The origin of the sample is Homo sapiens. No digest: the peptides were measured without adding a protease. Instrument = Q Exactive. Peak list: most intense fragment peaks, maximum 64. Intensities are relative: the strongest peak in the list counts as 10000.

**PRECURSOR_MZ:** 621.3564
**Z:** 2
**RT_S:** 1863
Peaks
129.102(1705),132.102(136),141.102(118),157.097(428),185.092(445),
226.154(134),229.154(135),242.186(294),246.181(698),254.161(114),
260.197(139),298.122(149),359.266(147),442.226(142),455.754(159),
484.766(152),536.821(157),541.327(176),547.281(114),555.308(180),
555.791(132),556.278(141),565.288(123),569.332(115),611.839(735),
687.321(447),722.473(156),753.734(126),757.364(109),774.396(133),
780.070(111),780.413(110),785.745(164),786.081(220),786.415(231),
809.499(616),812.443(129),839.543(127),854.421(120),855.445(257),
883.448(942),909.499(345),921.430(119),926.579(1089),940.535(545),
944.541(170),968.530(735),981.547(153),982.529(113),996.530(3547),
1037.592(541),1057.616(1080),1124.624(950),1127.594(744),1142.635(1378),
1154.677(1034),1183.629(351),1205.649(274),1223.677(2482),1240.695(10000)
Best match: SPMSQRPVLKV, 99%
Modified residues: none
Formula: C54H96N16O15S
Monoisotopic mass: 1240.6962 Da
Matched intensity: 34%
Bonds covered: 8 of 10
Taxon: Homo sapiens
Observed mass: 1240.698 Da
Residues the ladder does not order: Q5-R6, P7-V8
Annotation:
  246.18 y(2)
  359.27 y(3)
  839.54 y(7)
  926.58 y(8)
  1057.62 y(9)
  1154.68 y(10)
  185.09 b(2)
  687.32 b(6)
  883.45 b(8)
  442.23 b(8)²⁺
  996.53 b(9)
  1124.62 b(10)
  229.15 y(2)-NH3
  569.33 y(10)-NH3²⁺
  298.12 b(3)-H2O
  157.10 a(2)
  855.45 a(8)
  968.53 a(9)